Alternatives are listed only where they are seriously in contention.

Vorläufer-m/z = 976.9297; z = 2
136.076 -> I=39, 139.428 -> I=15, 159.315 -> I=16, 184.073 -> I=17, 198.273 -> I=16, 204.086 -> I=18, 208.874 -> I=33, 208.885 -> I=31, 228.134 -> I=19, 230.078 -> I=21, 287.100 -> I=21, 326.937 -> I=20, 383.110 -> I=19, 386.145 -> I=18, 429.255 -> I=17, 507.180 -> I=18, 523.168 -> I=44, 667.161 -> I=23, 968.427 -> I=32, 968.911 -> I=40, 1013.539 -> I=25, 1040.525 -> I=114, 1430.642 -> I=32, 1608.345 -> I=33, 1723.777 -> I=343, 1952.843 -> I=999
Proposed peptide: NDGYGFGSDRFGRDLNY [90%]
PTMs: none; Molecular formula: C85H117N25O29; Error: -0.0 ppm; Share of listed intensity explained: 78%; Order not fixed by the main ion series: N1-D2, Y4-G5, F6-D9, R10-Y17
Fragment annotation:
136.076 -> I=39 [Y immonium], 139.428 -> I=15 [unassigned], 159.315 -> I=16 [unassigned], 184.073 -> I=17 [unassigned], 198.273 -> I=16 [unassigned], 204.086 -> I=18 [unassigned], 208.874 -> I=33 [unassigned], 208.885 -> I=31 [unassigned], 228.134 -> I=19 [unassigned], 230.078 -> I=21 [b2], 287.100 -> I=21 [b3], 326.937 -> I=20 [unassigned], 383.110 -> I=19 [unassigned], 386.145 -> I=18 [unassigned], 429.255 -> I=17 [unassigned], 507.180 -> I=18 [b5], 523.168 -> I=44 [unassigned], 667.161 -> I=23 [unassigned], 968.427 -> I=32 [parent-NH3 2+], 968.911 -> I=40 [unassigned], 1013.539 -> I=25 [unassigned], 1040.525 -> I=114 [y8], 1430.642 -> I=32 [unassigned], 1608.345 -> I=33 [unassigned], 1723.777 -> I=343 [y15], 1952.843 -> I=999 [parent]

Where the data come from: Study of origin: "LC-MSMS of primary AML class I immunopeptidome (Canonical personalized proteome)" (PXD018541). Sample: Homo sapiens. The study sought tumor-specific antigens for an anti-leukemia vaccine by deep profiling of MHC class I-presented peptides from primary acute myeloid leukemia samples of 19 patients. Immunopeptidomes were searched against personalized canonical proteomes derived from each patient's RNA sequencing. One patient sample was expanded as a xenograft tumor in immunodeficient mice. Data were acquired on peptides that had not been treated with a protease. Instrument | Q Exactive HF.